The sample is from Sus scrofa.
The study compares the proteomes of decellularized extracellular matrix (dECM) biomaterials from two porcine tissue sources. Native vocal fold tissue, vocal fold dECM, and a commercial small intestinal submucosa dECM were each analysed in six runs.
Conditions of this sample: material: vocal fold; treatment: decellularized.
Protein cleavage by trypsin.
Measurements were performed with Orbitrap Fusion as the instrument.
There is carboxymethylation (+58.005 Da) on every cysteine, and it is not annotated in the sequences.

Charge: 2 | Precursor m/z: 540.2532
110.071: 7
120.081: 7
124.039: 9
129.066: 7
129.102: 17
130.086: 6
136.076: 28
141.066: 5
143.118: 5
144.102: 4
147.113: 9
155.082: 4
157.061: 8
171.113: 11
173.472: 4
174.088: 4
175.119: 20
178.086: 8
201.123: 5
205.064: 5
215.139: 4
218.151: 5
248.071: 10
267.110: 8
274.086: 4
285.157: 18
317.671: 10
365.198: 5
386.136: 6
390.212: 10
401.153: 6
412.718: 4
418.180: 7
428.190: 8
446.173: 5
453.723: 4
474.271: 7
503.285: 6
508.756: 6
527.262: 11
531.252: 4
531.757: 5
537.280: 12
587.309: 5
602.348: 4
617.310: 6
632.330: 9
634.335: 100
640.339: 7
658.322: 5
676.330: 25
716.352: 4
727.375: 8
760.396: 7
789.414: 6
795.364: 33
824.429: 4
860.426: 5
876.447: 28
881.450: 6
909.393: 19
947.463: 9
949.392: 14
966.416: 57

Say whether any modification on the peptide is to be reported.
Modifications to report: none.

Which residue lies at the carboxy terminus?
Arginine (R)

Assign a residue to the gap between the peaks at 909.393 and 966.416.
The gap equals 57.023 and corresponds to glycine (G), which has a residue mass of 57.021.

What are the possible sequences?
IGNCPFSQR, probability 99%

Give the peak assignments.
634.335 (y5), 966.416 (y8), 175.119 (y1), 909.393 (y7), 285.157 (b3), 949.392 (y8-NH3), 537.280 (y4), 171.113 (b2), 390.212 (y3), 317.671 (y5 2+), 120.081 (F immonium), 418.180 (a4), 617.310 (y5-NH3), 143.118 (a2), 531.757 (p-H2O 2+ iso1), 446.173 (b4), 531.252 (p-H2O 2+)

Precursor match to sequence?
With a calculated m/z of 540.2506, the error comes to +4.9 ppm.

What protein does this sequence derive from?
Chloride intracellular channel protein 1 (CLIC1, Q29238), residues 21 to 29; the same sequence is also encoded elsewhere (other genes: 32).

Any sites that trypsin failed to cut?
No missed cleavages.